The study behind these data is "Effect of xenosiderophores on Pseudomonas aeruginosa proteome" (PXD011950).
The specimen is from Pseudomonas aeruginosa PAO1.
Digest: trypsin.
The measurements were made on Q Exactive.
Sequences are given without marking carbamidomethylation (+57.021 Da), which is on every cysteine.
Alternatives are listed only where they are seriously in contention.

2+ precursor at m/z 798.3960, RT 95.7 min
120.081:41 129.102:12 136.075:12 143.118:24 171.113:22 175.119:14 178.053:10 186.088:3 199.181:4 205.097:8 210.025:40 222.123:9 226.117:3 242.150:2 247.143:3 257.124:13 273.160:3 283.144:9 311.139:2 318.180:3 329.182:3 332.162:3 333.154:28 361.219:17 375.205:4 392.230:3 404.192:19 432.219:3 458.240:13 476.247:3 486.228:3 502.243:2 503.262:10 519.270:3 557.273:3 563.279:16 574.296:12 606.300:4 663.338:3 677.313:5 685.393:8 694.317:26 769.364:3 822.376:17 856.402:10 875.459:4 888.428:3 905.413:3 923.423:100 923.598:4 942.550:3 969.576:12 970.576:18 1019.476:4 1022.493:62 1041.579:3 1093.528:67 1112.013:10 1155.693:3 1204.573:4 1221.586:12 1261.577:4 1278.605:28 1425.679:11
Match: AVFGQAVTQMSDSVR
Match probability: 99%
Other contenders: nothing close
Modified residues: none; Elemental formula: C67H110N20O23S; Explained intensity: 74%; Backbone bonds with an ion: 12 of 14; From protein: Beta-ketoacyl-[acyl-carrier-protein] synthase III (fabH, Q9HYR2); Protein positions: 216-230; Measured neutral mass: 1594.777 Da
Explained peaks: Imm-F at 120.081, a2 at 143.118, b2 at 171.113, y1 at 175.119, int GQ at 186.088, int FG at 205.097, int VF at 247.143, int GQA at 257.124, b3 at 318.180, int VTQ at 329.182, int FGQ at 333.154, y3 at 361.219, b4 at 375.205, int FGQA at 404.192, y4-H2O at 458.240, y4 at 476.247, b5-NH3 at 486.228, b5 at 503.262, b6-NH3 at 557.273, y5 at 563.279, b6 at 574.296, y6 at 694.317, y7 at 822.376, y8-H2O at 905.413, y8 at 923.423, y9 at 1022.493, y10 at 1093.528, y11-NH3 at 1204.573, y11 at 1221.586, y12-NH3 at 1261.577, y12 at 1278.605, y13 at 1425.679